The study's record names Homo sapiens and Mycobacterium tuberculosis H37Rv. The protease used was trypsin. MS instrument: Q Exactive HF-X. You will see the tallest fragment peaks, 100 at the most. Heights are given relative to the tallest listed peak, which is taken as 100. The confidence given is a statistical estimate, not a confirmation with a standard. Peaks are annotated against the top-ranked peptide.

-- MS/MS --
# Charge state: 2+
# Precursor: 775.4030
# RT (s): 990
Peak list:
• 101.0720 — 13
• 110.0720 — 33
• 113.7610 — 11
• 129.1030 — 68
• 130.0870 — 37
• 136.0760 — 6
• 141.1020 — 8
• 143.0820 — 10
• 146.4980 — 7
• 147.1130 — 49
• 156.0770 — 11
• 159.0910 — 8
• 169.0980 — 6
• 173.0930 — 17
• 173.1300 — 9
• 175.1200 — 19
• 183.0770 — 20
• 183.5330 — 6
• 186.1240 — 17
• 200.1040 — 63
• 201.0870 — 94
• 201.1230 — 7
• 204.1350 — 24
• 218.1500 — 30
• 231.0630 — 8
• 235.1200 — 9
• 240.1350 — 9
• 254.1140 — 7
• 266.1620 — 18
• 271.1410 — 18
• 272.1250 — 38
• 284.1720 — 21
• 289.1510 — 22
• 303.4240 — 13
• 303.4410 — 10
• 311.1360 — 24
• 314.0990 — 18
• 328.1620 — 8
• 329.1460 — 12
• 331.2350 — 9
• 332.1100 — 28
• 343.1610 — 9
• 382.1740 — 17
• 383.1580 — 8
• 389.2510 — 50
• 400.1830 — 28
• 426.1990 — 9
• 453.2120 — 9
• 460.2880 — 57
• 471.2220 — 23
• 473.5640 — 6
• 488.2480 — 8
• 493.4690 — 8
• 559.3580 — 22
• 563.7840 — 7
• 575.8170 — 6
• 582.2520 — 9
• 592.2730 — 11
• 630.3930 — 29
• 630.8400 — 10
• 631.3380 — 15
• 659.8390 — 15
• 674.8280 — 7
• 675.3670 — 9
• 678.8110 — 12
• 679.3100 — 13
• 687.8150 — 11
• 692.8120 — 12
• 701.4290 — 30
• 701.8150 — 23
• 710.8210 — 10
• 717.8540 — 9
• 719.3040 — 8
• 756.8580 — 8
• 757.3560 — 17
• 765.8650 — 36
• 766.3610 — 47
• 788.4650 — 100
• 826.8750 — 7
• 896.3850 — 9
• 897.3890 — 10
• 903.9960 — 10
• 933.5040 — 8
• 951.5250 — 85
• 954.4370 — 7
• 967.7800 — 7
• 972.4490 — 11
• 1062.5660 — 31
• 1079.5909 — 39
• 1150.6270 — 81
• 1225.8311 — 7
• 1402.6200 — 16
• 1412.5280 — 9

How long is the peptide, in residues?
Peptide length = 15 residues.

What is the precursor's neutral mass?
Computed: 1548.791 Da. Method: (m/z − 1.00728) × 2.

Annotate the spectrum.
  788.4650 y8
  201.0870 b2
  951.5250 y9
  1150.6270 y11
  129.1030 y1-H2O
  200.1040 internal AQ
  460.2880 y4
  389.2510 y3
  147.1130 y1
  1079.5909 y10
  272.1250 b3
  130.0870 y1-NH3
  1062.5660 y10-NH3
  701.4290 y7
  630.3930 y6
  400.1830 b4
  204.1350 y2
  311.1360 internal EAQ-H2O
  471.2220 b5
  559.3580 y5
  183.0770 b2-H2O
  271.1410 internal AQA
  173.0930 a2
  186.1240 y2-H2O
  382.1740 b4-H2O
  631.3380 y12-NH3++
  101.0720 immonium Q
  329.1460 internal EAQ
  143.0820 internal AA
  630.8400 y12-H2O++
  675.3670 y13++
  453.2120 b5-H2O
  582.2520 b6-NH3
  383.1580 b4-NH3
  328.1620 internal QAQ
  933.5040 y9-H2O
  254.1140 b3-H2O
  136.0760 immonium Y
  575.8170 y11++

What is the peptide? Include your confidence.
AEAQAQYSAAVAK(+57.02)GK
Match probability: 90%
Next best: none

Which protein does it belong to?
Inter-alpha-trypsin inhibitor heavy chain H4 (ITIH4, Q14624, Homo sapiens), residues 99 to 113.

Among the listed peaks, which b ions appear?
b2, b3, b4 and b5.

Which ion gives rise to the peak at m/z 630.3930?
m/z 630.3930 is y6: the last 6 residues (AVAKGK), charge 1+.